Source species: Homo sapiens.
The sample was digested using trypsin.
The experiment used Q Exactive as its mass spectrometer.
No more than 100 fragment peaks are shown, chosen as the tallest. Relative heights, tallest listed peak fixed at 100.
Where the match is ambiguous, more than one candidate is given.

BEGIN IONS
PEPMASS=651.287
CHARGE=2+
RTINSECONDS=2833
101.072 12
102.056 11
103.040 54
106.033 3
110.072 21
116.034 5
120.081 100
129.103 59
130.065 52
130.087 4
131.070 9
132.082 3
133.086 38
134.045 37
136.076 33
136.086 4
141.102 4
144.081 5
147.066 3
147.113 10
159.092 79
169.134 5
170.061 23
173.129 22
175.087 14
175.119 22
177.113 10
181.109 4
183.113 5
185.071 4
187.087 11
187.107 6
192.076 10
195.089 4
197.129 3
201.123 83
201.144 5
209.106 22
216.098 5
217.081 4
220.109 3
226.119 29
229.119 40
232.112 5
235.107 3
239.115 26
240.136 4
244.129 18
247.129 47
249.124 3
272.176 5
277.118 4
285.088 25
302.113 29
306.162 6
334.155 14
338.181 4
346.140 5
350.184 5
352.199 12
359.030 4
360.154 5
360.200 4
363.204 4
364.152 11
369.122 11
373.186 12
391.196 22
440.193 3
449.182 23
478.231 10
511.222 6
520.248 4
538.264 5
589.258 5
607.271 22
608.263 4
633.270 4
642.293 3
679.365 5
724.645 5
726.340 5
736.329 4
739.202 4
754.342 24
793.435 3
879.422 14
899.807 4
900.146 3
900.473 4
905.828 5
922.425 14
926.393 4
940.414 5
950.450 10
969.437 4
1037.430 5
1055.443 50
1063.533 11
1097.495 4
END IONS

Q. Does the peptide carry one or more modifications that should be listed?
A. No modifications to list.

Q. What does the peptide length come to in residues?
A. The peptide is 10 residues long.

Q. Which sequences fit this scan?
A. DKFSEFWDLD
Reliability: 99%

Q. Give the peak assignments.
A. 134.045 = y1+ +D, 247.129 = y2+ +L, 244.129 = b2+ +DK, 391.196 = b3+ +F, 478.231 = b4+ +S, 607.271 = b5+ +E, 754.342 = b6+ +F, 940.414 = b7+ +W, 1055.443 = b8+ +D, 116.034 = y1-H2O+, 229.119 = y2-H2O+, 226.119 = b2-H2O+, 373.186 = b3-H2O+, 589.258 = b5-H2O+, 736.329 = b6-H2O+, 922.425 = b7-H2O+, 1037.430 = b8-H2O+, 363.204 = a3+, 726.340 = a6+, 642.293 = prec-H2O++, 346.140 = int. FSE-H2O, 364.152 = int. FSE, 449.182 = int. FWD, 102.056 = imm E, 120.081 = imm F, 159.092 = imm W

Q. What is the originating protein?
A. Apolipoprotein C-III (APOC3, P02656), residues 79 to 88.

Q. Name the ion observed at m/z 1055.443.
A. Identity of m/z 1055.443: b8+ - the first 8 residues (DKFSEFWD), charge 1+.

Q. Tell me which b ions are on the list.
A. b2, b3, b4, b5, b6, b7 and b8.

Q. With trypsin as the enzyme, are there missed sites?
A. Missed cleavage count: 1; located after K2.